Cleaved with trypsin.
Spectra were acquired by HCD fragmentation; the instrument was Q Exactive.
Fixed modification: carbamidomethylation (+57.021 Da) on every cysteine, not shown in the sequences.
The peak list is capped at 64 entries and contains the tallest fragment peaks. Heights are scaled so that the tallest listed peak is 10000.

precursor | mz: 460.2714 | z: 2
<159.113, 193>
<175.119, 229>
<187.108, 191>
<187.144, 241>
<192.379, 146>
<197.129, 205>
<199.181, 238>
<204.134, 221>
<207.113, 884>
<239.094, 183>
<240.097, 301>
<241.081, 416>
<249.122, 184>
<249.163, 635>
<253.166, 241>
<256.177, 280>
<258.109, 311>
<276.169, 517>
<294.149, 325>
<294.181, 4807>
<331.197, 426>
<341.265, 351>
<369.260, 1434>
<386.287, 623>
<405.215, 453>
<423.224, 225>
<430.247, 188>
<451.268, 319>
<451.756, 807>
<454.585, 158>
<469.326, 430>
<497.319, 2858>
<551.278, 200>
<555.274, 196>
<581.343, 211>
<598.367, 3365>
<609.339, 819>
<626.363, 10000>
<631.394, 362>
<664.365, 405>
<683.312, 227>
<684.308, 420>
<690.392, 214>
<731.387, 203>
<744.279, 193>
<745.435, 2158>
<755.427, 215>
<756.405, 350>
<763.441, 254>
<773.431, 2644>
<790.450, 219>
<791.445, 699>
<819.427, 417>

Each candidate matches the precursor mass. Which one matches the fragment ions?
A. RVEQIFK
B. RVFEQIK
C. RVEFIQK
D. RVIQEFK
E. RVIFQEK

D = RVIQEFK. Matching the b and y ions to the spectrum gives 6 for A, 4 for B, 4 for C, 11 for D and 6 for E.

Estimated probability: 99%
Annotated peaks: 294.18 -> y2, 423.22 -> y3, 551.28 -> y4, 664.37 -> y5, 763.44 -> y6, 256.18 -> b2, 369.26 -> b3, 497.32 -> b4, 249.16 -> b4(2+), 626.36 -> b5, 773.43 -> b6, 276.17 -> y2-H2O, 405.22 -> y3-H2O, 609.34 -> b5-NH3, 755.43 -> b6-H2O, 756.41 -> b6-NH3, 341.27 -> a3, 469.33 -> a4, 598.37 -> a5, 745.44 -> a6, 451.27 -> precursor-H2O(2+), 451.76 -> precursor-NH3(2+), 240.10 -> int(QE-H2O), 258.11 -> int(QE)